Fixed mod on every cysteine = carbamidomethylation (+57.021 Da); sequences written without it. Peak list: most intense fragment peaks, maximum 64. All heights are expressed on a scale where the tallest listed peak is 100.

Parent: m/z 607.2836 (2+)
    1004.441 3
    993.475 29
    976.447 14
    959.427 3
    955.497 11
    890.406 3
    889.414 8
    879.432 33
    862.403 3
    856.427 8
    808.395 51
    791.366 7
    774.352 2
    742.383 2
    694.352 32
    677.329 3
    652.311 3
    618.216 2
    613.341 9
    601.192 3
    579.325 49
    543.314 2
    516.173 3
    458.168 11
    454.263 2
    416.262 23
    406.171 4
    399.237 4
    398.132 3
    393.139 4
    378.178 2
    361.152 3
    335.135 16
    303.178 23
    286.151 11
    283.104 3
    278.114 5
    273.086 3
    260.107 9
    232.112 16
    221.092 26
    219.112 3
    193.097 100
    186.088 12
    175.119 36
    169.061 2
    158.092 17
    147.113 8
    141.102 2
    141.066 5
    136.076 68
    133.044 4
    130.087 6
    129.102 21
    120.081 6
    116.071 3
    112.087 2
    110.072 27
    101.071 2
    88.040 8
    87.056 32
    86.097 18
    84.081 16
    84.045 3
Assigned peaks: {"193.097": "a2", "136.076": "Y immonium", "808.395": "y6", "579.325": "y4", "175.119": "y1", "879.432": "y7", "694.352": "y5", "87.056": "N immonium", "993.475": "y8", "221.092": "b2", "303.178": "y2", "416.262": "y3", "86.097": "L/I immonium", "158.092": "y1-NH3", "335.135": "b3", "976.447": "y8-NH3", "186.088": "NA internal", "286.151": "y2-NH3", "88.040": "D immonium", "791.366": "y6-NH3", "278.114": "YN internal", "393.139": "NDY internal", "406.171": "b4", "399.237": "y3-NH3", "862.403": "y7-NH3", "84.045": "Q-NH3 immonium", "677.329": "y5-NH3", "618.216": "b6-NH3", "101.071": "Q immonium", "112.087": "R-NH3 immonium", "378.178": "a4"}
Candidates: {"GYNANDYIQR": "99%"}
Calculated monoisotopic mass: 1212.5523 Da; Error: +0.2 ppm; Bond coverage: 8 of 9; Neutral mass: 1212.553 Da

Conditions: Sample source (organism): Trichuris suis. The digestion used trypsin. The experiment used Q Exactive as its mass spectrometer.